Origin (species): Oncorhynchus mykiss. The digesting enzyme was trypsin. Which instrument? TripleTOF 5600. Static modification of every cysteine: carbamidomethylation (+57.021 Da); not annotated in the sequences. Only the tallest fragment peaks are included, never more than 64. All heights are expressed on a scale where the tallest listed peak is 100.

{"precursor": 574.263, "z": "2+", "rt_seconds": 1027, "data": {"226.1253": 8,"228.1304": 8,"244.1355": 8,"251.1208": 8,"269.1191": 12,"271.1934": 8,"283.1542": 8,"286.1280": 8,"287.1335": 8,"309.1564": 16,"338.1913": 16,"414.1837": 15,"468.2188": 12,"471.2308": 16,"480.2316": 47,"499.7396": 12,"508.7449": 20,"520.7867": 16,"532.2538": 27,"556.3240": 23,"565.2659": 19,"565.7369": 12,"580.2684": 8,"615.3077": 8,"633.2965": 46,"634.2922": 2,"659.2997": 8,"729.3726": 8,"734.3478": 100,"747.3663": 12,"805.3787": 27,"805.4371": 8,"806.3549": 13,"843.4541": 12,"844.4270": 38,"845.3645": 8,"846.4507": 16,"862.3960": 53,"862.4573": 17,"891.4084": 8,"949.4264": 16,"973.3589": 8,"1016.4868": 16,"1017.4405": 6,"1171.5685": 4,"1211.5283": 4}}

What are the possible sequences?
MGPGATTGGNER - 99%

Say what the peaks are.
m/z 286.13: b3
m/z 287.13: y2-NH3
m/z 414.18: b5
m/z 471.23: y10-H2O²⁺
m/z 480.23: y10²⁺
m/z 499.74: y11-H2O²⁺
m/z 508.74: y11²⁺
m/z 532.25: y5
m/z 565.27: precursor-H2O²⁺
m/z 633.30: y6
m/z 734.35: y7
m/z 805.38: y8
m/z 845.36: y9-NH3
m/z 862.40: y9
m/z 1016.49: y11

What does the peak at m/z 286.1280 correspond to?
For m/z 286.1280, the assignment is b3: the first 3 residues (MGP), charge 1+.

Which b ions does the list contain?
b3 and b5.

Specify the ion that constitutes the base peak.
The ion y7 gives the peak at m/z 734.3478; it corresponds to the last 7 residues (TTGGNER), charge 1+.